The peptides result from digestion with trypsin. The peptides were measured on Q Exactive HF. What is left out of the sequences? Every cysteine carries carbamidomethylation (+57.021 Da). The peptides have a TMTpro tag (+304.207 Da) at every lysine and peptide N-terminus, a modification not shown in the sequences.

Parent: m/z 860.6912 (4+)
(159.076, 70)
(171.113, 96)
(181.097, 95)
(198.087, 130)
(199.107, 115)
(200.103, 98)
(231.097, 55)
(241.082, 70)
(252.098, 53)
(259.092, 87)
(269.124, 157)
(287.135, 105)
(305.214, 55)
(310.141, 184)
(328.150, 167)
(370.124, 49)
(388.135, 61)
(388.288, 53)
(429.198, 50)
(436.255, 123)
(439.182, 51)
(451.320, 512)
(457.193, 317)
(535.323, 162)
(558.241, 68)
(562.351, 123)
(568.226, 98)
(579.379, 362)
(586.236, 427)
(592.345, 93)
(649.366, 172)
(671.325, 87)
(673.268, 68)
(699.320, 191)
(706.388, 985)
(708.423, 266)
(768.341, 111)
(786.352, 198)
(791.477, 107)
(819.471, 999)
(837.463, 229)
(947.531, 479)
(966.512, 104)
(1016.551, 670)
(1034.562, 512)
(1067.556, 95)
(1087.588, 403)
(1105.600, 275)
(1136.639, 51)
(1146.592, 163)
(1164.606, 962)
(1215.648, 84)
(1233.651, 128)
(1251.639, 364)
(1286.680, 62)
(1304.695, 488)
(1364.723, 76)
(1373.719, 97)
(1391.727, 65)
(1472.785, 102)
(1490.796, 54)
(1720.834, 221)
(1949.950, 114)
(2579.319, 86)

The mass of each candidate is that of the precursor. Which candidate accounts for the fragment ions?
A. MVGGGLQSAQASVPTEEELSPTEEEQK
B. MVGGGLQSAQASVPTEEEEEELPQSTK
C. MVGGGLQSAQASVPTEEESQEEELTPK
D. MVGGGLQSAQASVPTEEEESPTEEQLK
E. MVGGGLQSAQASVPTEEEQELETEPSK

A fits best. Matching the b and y ions to the spectrum gives 23 for A, 16 for B, 16 for C, 16 for D and 16 for E.

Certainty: 0.99
Assignments: b6 (819.471); b5 (706.388); y7 (1164.606); b8-H2O (1016.551); y1 (451.320); b8 (1034.562); b11 (1304.695); b7 (947.531); internal-PTEEE (586.236); b9-H2O (1087.588); y8 (1251.639); y2 (579.379); internal-PTEE (457.193); b9 (1105.600); y3 (708.423); y4 (837.463); internal-PTEEEL (699.320); internal-PTE-H2O (310.141); b4 (649.366); internal-PTE (328.150); y7-H2O (1146.592); b2 (535.323); internal-QSA-H2O (269.124); b10 (1233.651); y2-NH3 (562.351); b1 (436.255); internal-PT (199.107); y14 (1949.950); a6 (791.477); internal-QSA (287.135); y5 (966.512); b13-H2O (1472.785); internal-AQ (200.103); b12-H2O (1373.719); internal-GL (171.113); y6 (1067.556); internal-PT-H2O (181.097); b3 (592.345); internal-EE (259.092); b10-H2O (1215.648); y9 (1364.723); internal-EE-H2O (241.082); internal-SA (159.076); b12 (1391.727); b11-H2O (1286.680); internal-EEE (388.135); tag ion (305.214); internal-TE (231.097); b13 (1490.796); internal-EEE-H2O (370.124)